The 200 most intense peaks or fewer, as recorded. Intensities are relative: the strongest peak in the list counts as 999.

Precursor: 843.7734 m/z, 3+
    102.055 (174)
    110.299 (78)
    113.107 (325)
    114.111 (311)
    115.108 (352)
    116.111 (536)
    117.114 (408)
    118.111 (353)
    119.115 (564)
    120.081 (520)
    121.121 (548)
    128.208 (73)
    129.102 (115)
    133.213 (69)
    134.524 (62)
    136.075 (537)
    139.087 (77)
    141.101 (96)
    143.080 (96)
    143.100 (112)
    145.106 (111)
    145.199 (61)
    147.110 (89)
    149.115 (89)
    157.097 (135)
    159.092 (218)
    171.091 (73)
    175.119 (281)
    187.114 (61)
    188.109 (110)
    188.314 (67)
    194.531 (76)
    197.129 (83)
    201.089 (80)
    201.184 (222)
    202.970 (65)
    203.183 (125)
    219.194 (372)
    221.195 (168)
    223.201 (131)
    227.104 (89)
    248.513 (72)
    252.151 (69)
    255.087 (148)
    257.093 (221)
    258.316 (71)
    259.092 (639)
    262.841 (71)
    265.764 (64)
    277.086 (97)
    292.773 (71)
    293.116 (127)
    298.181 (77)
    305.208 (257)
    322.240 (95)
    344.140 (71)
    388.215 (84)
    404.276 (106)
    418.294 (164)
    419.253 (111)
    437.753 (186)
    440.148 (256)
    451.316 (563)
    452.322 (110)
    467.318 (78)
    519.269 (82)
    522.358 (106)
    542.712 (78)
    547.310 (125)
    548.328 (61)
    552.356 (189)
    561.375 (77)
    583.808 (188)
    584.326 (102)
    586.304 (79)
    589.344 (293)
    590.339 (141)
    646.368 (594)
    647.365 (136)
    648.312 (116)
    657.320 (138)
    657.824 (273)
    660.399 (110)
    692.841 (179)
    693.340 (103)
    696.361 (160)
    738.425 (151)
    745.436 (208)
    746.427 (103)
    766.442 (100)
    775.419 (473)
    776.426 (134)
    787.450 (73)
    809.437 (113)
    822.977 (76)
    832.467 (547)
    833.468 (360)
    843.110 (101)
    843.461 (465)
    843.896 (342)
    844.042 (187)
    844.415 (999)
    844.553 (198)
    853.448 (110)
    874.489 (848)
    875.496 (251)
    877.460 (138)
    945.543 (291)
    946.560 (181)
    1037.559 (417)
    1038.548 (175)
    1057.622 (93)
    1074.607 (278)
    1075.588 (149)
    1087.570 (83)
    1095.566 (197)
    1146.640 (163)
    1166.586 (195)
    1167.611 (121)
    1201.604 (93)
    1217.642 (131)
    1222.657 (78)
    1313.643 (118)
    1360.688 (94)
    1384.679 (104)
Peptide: [iTRAQ8plex]-NQLDVYEM[Oxidation]AAELSVGPVFAR - 0.99
Modifications: an iTRAQ 8-plex tag on the N-terminus and oxidation on M8 | Chemical formula: C105[13C]7H177N28[15N]O35S | Error: +3.8 ppm | Cleavages seen: 16 of 19 | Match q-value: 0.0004 | Source protein: Uncharacterized protein (PHATRDRAFT_47032, B7G280) | Species: Phaeodactylum tricornutum | Measured neutral mass: 2528.298 Da | Order taken from the database: P16-A19
Fragment assignments: 175.119 (y1), 589.344 (y5), 646.368 (y6), 745.436 (y7), 832.467 (y8), 945.543 (y9), 1074.607 (y10), 419.253 (b1), 547.310 (b2), 660.399 (b3), 775.419 (b4), 874.489 (b5), 1037.559 (b6), 1166.586 (b7), 1313.643 (b8), 1384.679 (b9), 440.148 (int YEM[Oxidation]), 102.055 (immonium E), 136.075 (immonium Y), 113.107 (reporter), 114.111 (reporter), 115.108 (reporter), 116.111 (reporter), 117.114 (reporter), 118.111 (reporter), 119.115 (reporter), 121.121 (reporter), 776.426 (b4 iso1), 833.468 (y8 iso1), 875.496 (b5 iso1)

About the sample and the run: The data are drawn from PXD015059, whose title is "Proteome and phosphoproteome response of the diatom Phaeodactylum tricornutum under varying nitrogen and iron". Species: Phaeodactylum tricornutum. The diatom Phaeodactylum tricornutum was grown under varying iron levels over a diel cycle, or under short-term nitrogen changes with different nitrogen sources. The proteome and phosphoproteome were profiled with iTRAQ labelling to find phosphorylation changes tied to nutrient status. The sample was digested using trypsin. Analysis was carried out on LTQ Orbitrap Velos.